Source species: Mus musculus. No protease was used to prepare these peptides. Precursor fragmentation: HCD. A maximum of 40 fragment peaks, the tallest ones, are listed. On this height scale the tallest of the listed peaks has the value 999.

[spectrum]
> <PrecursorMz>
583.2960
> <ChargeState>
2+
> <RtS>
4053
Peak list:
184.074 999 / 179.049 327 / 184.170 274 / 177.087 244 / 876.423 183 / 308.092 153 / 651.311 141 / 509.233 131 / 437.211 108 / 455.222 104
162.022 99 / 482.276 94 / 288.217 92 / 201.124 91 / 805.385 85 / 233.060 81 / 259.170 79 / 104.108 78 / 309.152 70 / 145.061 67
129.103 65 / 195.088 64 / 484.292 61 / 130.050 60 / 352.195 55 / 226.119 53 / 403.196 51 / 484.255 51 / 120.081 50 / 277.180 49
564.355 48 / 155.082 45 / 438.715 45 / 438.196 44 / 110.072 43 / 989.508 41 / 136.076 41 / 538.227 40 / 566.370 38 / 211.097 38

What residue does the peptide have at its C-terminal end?
Alanine, i.e. A.

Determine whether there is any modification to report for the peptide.
No modifications to list.

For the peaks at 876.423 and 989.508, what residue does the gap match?
The distance between the peaks is 113.085, which fits the residue mass of leucine or isoleucine (L/I), 113.084.

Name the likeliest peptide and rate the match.
GHLDDLPGALSA, 0.99

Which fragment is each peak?
177.087 [y2] | 876.423 [b9] | 651.311 [b6] | 805.385 [b8] | 195.088 [b2] | 226.119 [int PGA] | 403.196 [b8++] | 438.715 [b9++] | 110.072 [immonium H] | 989.508 [b10] | 538.227 [b5]